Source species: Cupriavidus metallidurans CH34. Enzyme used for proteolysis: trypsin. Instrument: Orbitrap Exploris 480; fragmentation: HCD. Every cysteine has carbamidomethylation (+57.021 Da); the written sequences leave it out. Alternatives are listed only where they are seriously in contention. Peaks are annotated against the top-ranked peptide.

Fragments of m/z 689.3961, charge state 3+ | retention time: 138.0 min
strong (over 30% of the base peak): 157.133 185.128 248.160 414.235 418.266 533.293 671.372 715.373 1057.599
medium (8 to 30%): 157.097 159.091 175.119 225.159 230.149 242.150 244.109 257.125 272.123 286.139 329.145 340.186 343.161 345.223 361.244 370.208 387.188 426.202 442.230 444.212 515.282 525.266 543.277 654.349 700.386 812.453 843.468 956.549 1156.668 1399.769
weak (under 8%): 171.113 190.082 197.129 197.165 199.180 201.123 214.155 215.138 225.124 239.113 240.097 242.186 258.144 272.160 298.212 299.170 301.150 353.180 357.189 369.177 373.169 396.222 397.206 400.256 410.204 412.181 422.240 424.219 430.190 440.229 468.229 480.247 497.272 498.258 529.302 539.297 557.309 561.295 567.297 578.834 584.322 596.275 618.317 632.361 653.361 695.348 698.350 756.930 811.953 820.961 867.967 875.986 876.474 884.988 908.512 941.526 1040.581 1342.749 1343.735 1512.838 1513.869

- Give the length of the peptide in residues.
  It contains 19 residues.

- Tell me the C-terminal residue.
  Arginine, written R.

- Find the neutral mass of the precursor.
  The calculation (m/z − 1.00728) × 3 returns 2065.166 Da.

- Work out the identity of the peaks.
  175.12 y1 +R, 345.22 y3 +AV, 561.30 y5 +TD, 618.32 y6 +G, 715.37 y7 +P, 843.47 y8 +K, 422.24 y8++, 956.55 y9 +L, 1057.60 y10 +T, 529.30 y10++, 1156.67 y11 +V, 578.83 y11++, 1342.75 y12 +W, 1399.77 y13 +G, 700.39 y13++, 1512.84 y14 +I, 756.93 y14++, 820.96 y15++ +Q, 884.99 y16++ +Q, 941.53 y17++ +L, 185.13 b2 +AI, 298.21 b3 +L, 301.15 y6-NH3++, 698.35 y7-NH3, 1040.58 y10-NH3, 811.95 y15-H2O++, 812.45 y15-NH3++, 875.99 y16-H2O++, 876.47 y16-NH3++, 157.13 a2, 286.14 internal DAV, 299.17 internal QIG, 357.19 internal IGW, 370.21 internal LQQ, 387.19 internal TDAV, 159.09 imm W

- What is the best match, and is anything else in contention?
  AILQQIGWVTLKPGTDAVR
Match confidence: 0.99

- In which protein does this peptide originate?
  Lipoprotein (Rmet_4988, Q1LDC6), residues 146 to 164.

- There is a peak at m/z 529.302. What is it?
  m/z 529.302 is y10++: the last 10 residues (TLKPGTDAVR), charge 2+.

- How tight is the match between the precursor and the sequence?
  Computed m/z 689.3967, giving -0.9 ppm error.

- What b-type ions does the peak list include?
  b2 and b3.